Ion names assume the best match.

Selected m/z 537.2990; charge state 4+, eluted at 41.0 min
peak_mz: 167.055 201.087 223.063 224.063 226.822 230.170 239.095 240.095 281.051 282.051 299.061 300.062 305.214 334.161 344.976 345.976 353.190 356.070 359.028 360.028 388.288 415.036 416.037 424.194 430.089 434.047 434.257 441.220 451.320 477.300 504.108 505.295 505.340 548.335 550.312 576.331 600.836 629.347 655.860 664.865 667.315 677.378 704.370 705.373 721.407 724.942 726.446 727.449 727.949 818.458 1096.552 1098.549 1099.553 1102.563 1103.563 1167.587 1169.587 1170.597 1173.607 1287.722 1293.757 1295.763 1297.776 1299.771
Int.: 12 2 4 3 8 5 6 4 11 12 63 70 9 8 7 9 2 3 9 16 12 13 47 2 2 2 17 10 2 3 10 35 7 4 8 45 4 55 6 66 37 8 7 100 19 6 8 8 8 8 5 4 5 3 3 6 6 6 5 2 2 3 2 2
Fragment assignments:
441.22 → y(3)+
667.32 → y(5)+
334.16 → y(5)++
550.31 → y(6)++
600.84 → y(7)++
629.35 → y(8)++
664.87 → y(9)++
721.41 → y(10)++
434.26 → b(1)+
505.30 → b(2)+
576.33 → b(3)+
705.37 → b(4)+
818.46 → b(5)+
424.19 → y(3)-NH3+
655.86 → y(9)-H2O++
477.30 → a(2)+
548.34 → a(3)+
677.38 → a(4)+
201.09 → internal AE
305.21 → whole tag
Match: (tmtpro)-EAAEIAGTK(tmtpro)PEHER (prob. 99%)
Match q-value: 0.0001
Protein match: Uncharacterized protein (Bd0114, Q6MRH0)
Location: 119-132
Residues whose order the peaks leave open: P10-E11, H12-R14

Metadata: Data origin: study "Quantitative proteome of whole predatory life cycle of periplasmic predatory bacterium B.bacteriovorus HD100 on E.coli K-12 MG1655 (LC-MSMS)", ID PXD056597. The sample was taken from Bdellovibrio bacteriovorus HD100. The sample: strain: HD100 and K-12 MG1655; material: cell pellet; genotype: wild type; medium: Ca/HEPES buffer. The proteins were cleaved with trypsin. Acquisition instrument: Orbitrap Fusion Lumos.